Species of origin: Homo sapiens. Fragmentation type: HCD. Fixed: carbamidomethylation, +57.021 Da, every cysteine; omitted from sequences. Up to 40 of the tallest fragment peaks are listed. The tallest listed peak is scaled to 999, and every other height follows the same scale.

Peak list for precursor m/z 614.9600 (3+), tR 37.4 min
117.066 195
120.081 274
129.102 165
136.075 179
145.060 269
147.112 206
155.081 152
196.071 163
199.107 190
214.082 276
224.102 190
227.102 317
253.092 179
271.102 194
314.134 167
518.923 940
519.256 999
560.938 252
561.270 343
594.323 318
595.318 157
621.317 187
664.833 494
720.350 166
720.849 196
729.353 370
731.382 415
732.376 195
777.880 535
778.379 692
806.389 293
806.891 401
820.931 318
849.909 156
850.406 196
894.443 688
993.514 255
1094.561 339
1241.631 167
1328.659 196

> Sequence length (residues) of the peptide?
Length: 17 residues.

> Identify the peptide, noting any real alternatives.
GSSGPESFTVYHYNGLK, 99%

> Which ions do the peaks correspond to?
147.112	y1
594.323	y5
731.382	y6
894.443	y7
993.514	y8
1094.561	y9
1241.631	y10
621.317	y10²⁺
1328.659	y11
664.833	y11²⁺
729.353	y12²⁺
777.880	y13²⁺
806.389	y14²⁺
849.909	y15²⁺
145.060	b2
129.102	y1-H2O
720.350	y12-H2O²⁺
214.082	b3-H2O
271.102	b4-H2O
117.066	a2
155.081	GP internal
199.107	PE-CO internal
227.102	PE internal
314.134	PES internal
120.081	F immonium
136.075	Y immonium
720.849	y12-H2O²⁺+i
778.379	y13²⁺+i
806.891	y14²⁺+i
850.406	y15²⁺+i

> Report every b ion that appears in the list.
b2.

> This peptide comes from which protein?
Ubiquitin carboxyl-terminal hydrolase MINDY-3 (MINDY3, Q9H8M7), residues 373 to 389.